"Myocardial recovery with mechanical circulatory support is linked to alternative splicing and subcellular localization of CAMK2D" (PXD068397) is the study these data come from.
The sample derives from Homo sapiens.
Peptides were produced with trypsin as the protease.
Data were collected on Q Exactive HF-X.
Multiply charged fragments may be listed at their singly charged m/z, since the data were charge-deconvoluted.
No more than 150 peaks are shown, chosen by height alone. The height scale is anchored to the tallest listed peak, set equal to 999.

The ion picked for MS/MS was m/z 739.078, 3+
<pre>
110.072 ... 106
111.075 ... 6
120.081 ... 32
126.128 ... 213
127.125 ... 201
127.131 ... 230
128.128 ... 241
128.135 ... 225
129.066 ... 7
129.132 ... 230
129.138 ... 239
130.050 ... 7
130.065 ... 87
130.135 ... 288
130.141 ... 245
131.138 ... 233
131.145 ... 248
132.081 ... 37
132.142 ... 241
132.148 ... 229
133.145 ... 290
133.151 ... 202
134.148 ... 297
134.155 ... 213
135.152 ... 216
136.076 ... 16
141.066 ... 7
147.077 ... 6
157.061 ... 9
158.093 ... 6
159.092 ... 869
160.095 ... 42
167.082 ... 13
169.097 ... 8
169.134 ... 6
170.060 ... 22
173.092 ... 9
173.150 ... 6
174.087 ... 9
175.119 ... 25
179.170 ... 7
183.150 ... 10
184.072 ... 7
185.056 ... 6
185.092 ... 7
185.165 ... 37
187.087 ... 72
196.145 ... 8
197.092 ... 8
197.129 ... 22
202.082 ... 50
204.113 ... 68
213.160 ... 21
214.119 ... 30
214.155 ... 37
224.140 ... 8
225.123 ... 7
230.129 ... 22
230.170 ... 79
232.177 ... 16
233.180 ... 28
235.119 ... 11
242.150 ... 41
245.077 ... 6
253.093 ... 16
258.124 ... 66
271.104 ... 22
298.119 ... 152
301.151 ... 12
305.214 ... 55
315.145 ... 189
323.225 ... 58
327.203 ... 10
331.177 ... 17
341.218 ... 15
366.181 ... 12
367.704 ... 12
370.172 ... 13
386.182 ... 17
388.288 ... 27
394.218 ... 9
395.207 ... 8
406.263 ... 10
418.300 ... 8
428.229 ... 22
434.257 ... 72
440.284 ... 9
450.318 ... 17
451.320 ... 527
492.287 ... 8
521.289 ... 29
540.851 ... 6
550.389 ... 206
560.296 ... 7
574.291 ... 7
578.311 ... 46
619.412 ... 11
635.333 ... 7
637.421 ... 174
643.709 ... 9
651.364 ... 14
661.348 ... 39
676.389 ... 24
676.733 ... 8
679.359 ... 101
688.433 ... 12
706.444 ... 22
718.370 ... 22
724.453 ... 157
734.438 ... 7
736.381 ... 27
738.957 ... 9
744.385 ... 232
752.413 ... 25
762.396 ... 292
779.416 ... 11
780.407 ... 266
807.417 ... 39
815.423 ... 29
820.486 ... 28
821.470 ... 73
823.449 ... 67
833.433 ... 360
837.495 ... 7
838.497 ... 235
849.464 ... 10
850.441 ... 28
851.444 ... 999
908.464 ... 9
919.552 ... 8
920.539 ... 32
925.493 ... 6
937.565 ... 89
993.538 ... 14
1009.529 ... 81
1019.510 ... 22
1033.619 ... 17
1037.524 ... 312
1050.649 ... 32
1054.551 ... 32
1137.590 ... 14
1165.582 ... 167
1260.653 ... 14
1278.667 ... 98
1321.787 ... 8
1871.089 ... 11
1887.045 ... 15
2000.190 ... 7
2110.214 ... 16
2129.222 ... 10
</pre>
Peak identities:
| m/z | ion |
|---|---|
| 126.128 | tag reporter |
| 127.125 | tag reporter |
| 127.131 | tag reporter |
| 128.128 | tag reporter |
| 128.135 | tag reporter |
| 129.132 | tag reporter |
| 129.138 | tag reporter |
| 130.135 | tag reporter |
| 130.141 | tag reporter |
| 131.138 | tag reporter |
| 131.145 | tag reporter |
| 132.142 | tag reporter |
| 132.148 | tag reporter |
| 133.145 | tag reporter |
| 133.151 | tag reporter |
| 134.148 | tag reporter |
| 134.155 | tag reporter |
| 135.152 | tag reporter |
| 159.092 | imm W |
| 160.095 | imm W iso1 |
| 173.092 | internal TA |
| 174.087 | internal NS-28 |
| 184.072 | internal NS-18 |
| 185.165 | internal LV-28 |
| 202.082 | internal NS |
| 213.160 | internal LV |
| 214.119 | internal VN |
| 214.155 | internal QL-28 |
| 230.129 | internal AW-28 |
| 242.150 | internal QL |
| 258.124 | internal AW |
| 301.151 | internal VNS |
| 305.214 | tag ion |
| 315.145 | internal WQ |
| 327.203 | internal LVN |
| 341.218 | internal QLV |
| 386.182 | internal AWQ |
| 406.263 | a1 |
| 428.229 | internal WQL |
| 434.257 | b1 |
| 451.320 | y1 |
| 521.289 | b2 |
| 550.389 | y2 |
| 560.296 | b3-18 |
| 578.311 | b3 |
| 619.412 | y3-18 |
| 637.421 | y3 |
| 651.364 | a4 |
| 661.348 | b4-18 |
| 679.359 | b4 |
| 706.444 | y4-18 |
| 724.453 | y4 |
| 752.413 | a5 |
| 762.396 | b5-18 |
| 780.407 | b5 |
| 820.486 | y5-18 |
| 821.470 | y5-17 |
| 823.449 | a6 |
| 833.433 | b6-18 |
| 838.497 | y5 |
| 851.444 | b6 |
| 919.552 | y6-18 |
| 920.539 | y6-17 |
| 937.565 | y6 |
| 1009.529 | a7 |
| 1019.510 | b7-18 |
| 1033.619 | y7-17 |
| 1037.524 | b7 |
| 1050.649 | y7 |
| 1137.590 | a8 |
| 1165.582 | b8 |
| 1260.653 | b9-18 |
| 1278.667 | b9 |
Proposed sequence: (tmtpro)-ESGTTAWQLVNSSVK(tmtpro)
Est. probability: 0.99
Molecular formula: C85[13C]14H161N21[15N]4O31 | Bonds covered: 14 of 14 | Organism: Homo sapiens | Precursor neutral mass: 2214.212 Da